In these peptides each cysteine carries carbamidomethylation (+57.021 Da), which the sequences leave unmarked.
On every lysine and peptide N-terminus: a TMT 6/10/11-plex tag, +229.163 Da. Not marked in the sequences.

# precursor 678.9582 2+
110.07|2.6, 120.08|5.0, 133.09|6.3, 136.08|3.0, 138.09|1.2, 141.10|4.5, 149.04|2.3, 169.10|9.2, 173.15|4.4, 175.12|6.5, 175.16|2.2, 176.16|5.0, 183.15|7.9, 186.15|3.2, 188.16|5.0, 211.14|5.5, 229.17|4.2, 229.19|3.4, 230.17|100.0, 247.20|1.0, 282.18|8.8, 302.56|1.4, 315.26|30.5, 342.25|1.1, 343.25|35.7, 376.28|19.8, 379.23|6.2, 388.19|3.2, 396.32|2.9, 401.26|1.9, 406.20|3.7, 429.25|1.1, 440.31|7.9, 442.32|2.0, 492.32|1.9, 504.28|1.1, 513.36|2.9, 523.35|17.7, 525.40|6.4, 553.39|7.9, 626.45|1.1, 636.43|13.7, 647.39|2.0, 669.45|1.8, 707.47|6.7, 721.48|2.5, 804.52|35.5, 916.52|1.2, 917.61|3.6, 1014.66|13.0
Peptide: LPLPALFK
Reliability: 99%
Modifications: only the fixed ones
Formula: C62[13C]8H115N11[15N]2O13
Monoisotopic mass: 1355.8946 Da
Intensity explained: 82%
Cleavages seen: 7 of 7
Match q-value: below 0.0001
Taxon: Mus musculus
Observed mass: 1355.902 Da
Peak labels: 120.08 F immonium, 141.10 internal-PA-CO, 169.10 internal-PA, 183.15 internal-PL-CO, 211.14 internal-PL, 230.17 cleaved tag, 282.18 internal-LPA, 315.26 a1, 343.25 b1, 376.28 y1, 379.23 internal-PLPA, 429.25 internal-PALF, 440.31 b2, 492.32 internal-PLPAL, 523.35 y2, 525.40 a3, 553.39 b3, 636.43 y3, 707.47 y4, 721.48 b5, 804.52 y5, 917.61 y6, 1014.66 y7

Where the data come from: Species sampled: Mus musculus. Conditions of this sample: material: skeletal muscle. Proteins were cut into peptides with trypsin. Data were collected on Q Exactive HF.